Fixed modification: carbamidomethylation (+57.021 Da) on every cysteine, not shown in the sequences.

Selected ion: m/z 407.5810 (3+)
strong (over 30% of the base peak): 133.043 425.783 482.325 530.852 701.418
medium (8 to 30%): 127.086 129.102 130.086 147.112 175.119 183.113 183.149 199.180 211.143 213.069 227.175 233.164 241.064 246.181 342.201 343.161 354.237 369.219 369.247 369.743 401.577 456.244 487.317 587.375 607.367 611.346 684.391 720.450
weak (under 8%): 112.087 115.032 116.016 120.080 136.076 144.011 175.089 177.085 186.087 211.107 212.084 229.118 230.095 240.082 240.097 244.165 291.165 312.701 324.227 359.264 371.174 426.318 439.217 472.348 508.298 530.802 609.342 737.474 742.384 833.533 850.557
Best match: CPILIVRPPR
P(correct): 99%
Modifications: only the fixed ones; Elemental formula: C55H97N17O12S; Bond coverage: 7 of 9; Order not fixed by the main ion series: V6-R7
Identified fragments: [(112.087, "imm(R-NH3)"), (133.043, "a1"), (175.119, "y1"), (183.149, "int. PI-CO"), (199.180, "int. IL-CO"), (211.143, "int. PI"), (227.175, "int. IL"), (230.095, "a2"), (240.082, "b2-H2O"), (312.701, "y5 2+"), (324.227, "int. PIL"), (354.237, "y9 3+"), (369.219, "y3"), (371.174, "b3"), (401.577, "prec-H2O 3+"), (425.783, "y7 2+"), (482.325, "y8 2+"), (508.298, "y4-NH3"), (530.852, "y9 2+"), (607.367, "y5-NH3"), (720.450, "y6-NH3"), (737.474, "y6"), (833.533, "y7-NH3"), (850.557, "y7")]

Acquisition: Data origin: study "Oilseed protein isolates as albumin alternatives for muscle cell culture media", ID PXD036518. Digestion enzyme: trypsin. Fragmentation by HCD; spectra measured on Orbitrap Exploris 480.